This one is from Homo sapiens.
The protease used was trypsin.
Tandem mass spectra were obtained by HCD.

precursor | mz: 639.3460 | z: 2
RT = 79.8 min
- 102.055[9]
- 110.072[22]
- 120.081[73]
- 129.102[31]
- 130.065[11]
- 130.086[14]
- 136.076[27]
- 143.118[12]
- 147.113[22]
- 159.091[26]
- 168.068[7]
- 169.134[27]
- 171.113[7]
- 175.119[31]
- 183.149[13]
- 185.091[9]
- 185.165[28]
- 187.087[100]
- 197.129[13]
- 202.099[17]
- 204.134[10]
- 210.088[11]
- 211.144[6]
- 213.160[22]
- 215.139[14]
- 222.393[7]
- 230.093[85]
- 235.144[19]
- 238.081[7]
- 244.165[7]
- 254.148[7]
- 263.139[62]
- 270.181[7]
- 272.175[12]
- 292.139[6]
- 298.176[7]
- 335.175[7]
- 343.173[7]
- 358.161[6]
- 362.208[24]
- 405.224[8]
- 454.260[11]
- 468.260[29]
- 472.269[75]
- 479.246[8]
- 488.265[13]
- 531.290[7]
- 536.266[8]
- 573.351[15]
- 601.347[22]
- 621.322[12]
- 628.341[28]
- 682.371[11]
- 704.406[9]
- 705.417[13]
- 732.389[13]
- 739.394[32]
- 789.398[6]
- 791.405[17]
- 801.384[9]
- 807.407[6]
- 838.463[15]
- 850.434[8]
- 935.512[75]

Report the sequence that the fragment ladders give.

Neutral mass 1276.677 Da (precursor m/z 639.3460, 2+).

Here is the y series, read from the C-terminus and starting from water plus a proton (19.018):
y1 147.113: +128.095 = K
y2 204.134: +57.021 = G
y3 335.175: +131.041 = M
y(n) 682.371: +347.196 = unidentified residues
y(n) 739.394: +57.023 = G
y(n) 838.463: +99.069 = V
y(n) 935.512: +97.049 = P
From the end of the y ladder to the whole peptide (MH+): 342.17 = possibly R + W (order not shown)

For the b series, read from the N-terminus and start from a proton (1.007):
b(n) 230.093: +229.086 = possibly D + N (order not shown)
b(n) 343.173: +113.080 = L/I

Reading, N- to C-terminus: {229.086}LPVG{347.196}MGK (unresolved stretches are given as masses). Mass does not tell L from I, so L stands for either.

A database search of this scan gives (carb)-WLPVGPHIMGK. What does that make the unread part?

- (carb)-W: calculated 229.085, observed 229.086
- PHI: calculated 347.196, observed 347.196
Its calculated mass is 1276.675 Da, and the precursor gives 1276.677.

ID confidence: confident
Assigned peaks:
230.093: b1
935.512: y9
739.394: y7
129.102: y1-H2O
468.260: y9++
159.091: imm(W)
601.347: int. PVGPHI
110.072: imm(H)
147.113: y1
202.099: a1
838.463: y8
130.086: y1-NH3
488.265: int. PVGPH
682.371: y6
204.134: y2
405.224: int. GPHI
536.266: int. PHIMG
479.246: int. PHIM
343.173: b2
254.148: int. PVG
335.175: y3
292.139: int. GPH